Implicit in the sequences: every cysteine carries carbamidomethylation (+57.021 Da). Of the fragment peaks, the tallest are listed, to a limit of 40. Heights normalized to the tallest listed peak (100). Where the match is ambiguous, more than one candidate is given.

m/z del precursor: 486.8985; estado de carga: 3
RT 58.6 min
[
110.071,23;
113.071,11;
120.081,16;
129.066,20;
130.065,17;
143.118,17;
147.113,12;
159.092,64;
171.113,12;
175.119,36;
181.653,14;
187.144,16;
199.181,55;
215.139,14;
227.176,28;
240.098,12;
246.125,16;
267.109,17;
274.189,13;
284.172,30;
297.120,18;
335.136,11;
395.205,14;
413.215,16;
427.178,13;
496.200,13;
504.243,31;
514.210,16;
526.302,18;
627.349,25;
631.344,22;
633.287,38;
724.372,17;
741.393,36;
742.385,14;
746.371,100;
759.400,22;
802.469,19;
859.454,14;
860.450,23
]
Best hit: QQGMSWNTIEHK, high
Mods: none | Calculated mass: 1457.6721 Da | Mass error: +1.0 ppm | Bonds covered: 6 of 11 | Protein match: Probable O-methyltransferase Rv1703c (Rv1703c, L0TAD5) | Measured neutral mass: 1457.674 Da | Order not fixed by the main ion series: Q1-W6
Explained peaks:
H immonium 110.071
y1 147.113
W immonium 159.092
b2-NH3 240.098
y2 284.172
b3-NH3 297.120
y3-H2O 395.205
y3 413.215
b4-H2O 427.178
b5-H2O 514.210
y4 526.302
y5 627.349
y6-NH3 724.372
y6 741.393
Looks chimeric with: LLLEAEER (2+, m/z 486.77): y1 175.119, b2 227.176, y4 504.243, y5 633.287, y6 746.371, y7 859.454

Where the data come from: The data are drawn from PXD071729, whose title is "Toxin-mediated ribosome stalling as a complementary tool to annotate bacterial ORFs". In terms of species, the sample is from Mycobacterium tuberculosis H37Rv. Enzyme: trypsin. MS used: Orbitrap Eclipse.